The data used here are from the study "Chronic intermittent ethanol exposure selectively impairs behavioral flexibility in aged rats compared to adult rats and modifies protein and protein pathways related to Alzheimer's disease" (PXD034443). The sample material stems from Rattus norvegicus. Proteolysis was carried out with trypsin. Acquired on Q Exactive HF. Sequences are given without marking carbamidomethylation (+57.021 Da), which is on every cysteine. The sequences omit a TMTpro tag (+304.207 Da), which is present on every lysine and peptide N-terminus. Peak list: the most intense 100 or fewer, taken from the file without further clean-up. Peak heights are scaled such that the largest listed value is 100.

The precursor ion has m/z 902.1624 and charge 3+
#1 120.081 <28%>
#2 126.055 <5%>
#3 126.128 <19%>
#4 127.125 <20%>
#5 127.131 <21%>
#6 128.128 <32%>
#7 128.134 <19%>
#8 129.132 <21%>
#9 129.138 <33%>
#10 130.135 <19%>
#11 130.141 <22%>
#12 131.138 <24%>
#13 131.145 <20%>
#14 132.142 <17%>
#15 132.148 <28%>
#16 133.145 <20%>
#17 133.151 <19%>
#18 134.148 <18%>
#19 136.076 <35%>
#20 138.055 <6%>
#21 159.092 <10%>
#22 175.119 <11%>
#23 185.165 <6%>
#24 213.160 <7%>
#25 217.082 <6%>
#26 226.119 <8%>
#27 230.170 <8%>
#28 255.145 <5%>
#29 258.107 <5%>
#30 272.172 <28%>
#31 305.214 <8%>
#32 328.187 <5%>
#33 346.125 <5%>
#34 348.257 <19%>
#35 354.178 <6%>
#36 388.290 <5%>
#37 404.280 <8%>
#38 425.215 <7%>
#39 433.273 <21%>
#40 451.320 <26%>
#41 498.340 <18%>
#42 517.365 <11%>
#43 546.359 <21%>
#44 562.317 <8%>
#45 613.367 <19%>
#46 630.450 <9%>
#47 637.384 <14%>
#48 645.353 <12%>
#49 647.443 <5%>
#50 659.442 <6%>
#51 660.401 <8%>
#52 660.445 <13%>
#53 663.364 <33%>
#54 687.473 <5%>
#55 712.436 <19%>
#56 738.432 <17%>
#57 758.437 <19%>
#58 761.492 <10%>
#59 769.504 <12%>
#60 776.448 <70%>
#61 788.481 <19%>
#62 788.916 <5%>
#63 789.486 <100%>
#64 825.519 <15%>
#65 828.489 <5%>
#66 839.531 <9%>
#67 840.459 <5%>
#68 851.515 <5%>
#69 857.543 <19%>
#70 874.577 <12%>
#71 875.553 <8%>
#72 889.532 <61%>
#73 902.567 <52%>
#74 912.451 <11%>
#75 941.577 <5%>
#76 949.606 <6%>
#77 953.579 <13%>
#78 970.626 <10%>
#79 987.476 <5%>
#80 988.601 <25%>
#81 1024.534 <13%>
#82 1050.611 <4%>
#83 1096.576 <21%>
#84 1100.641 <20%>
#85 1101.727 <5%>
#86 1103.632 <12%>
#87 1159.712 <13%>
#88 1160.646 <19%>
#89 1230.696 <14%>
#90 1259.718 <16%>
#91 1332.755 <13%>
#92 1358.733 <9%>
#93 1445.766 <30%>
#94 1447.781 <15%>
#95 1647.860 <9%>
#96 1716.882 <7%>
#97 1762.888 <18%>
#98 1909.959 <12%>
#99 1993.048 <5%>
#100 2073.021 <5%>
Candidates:
- AGETILVDGVSEEFQLVDLLPR (prob. 0.99)
Monoisotopic mass: 2703.4656 Da
Precursor error: -0.1 ppm
Matched intensity: 58%
Source protein: Tenascin-R (Tnr, Q05546)
Protein's organism: Rattus norvegicus
Cleavage: one end was not made by the enzyme
Fragment assignments: 776.448 is b5; 889.532 is b6; 663.364 is b4; 129.138 is reporter ion; 128.128 is reporter ion; 1445.766 is y12; 272.172 is y2; 120.081 is immonium F; 132.148 is reporter ion; 988.601 is b7; 131.138 is reporter ion; 130.141 is reporter ion; 129.132 is reporter ion; 433.273 is b2; 127.131 is reporter ion; 131.145 is reporter ion; 133.145 is reporter ion; 1100.641 is y9; 127.125 is reporter ion; 1160.646 is b9; 348.257 is a1; 126.128 is reporter ion; 128.134 is reporter ion; 133.151 is reporter ion; 613.367 is y5; 758.437 is b5-H2O; 130.135 is reporter ion; 712.436 is y6; 498.340 is y4; 134.148 is reporter ion; 132.142 is reporter ion; 1259.718 is b10; 825.519 is y7; 953.579 is y8; 645.353 is b4-H2O; 1103.632 is b8; 175.119 is y1; 1358.733 is y11; 562.317 is b3; 305.214 is tag ion; 1716.882 is y15; 213.160 is int(LV); 185.165 is int(LV-CO); 217.082 is int(SE); 255.145 is y2-NH3; 346.125 is int(SEE); 1993.048 is b16; 328.187 is int(LVD)